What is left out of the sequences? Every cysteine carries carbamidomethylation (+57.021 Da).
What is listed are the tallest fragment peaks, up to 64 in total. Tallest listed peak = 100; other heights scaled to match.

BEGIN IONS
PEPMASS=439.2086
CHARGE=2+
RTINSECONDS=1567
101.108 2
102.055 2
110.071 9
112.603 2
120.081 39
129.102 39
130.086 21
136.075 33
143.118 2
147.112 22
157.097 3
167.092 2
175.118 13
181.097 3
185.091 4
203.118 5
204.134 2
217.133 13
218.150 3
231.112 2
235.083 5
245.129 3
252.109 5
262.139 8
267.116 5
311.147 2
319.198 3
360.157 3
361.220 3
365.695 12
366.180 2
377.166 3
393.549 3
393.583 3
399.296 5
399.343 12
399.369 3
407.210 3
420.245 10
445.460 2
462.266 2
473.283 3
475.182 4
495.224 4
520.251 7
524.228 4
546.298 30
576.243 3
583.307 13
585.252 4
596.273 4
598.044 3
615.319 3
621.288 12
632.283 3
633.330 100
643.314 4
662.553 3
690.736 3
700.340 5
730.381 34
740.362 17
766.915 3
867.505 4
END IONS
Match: M[Oxidation]FYTTAK
ID confidence: 99%
Molecular formula: C40H60N8O12S
Precursor mass error: -2.8 ppm
Backbone bonds with an ion: 6 of 6
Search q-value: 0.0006
From protein: Putative snare protein ykt6 (G4VBI3)
Taxon: Schistosoma mansoni
Observed mass: 876.403 Da
Order not fixed by the main ion series: none
Interpreted peaks: Imm-K at 101.108 | Imm-F at 120.081 | y1-18 at 129.102 | y1-17 at 130.086 | Imm-Y at 136.075 | y1 at 147.112 | y2 at 218.150 | b2-64 at 231.112 | a2 at 267.116 | y3 at 319.198 | y6^2 at 365.695 | precursor-64^2 at 407.210 | y4 at 420.245 | b4-64 at 495.224 | y5 at 583.307 | b5-64 at 596.273 | y6 at 730.381

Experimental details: The sample comes from Schistosoma mansoni. Conditions of this sample: material: esophageal fragment of adult worm; time: adult, 45 days after mouse infection. Digestion was done with trypsin. Measurements were performed with Q Exactive HF as the instrument.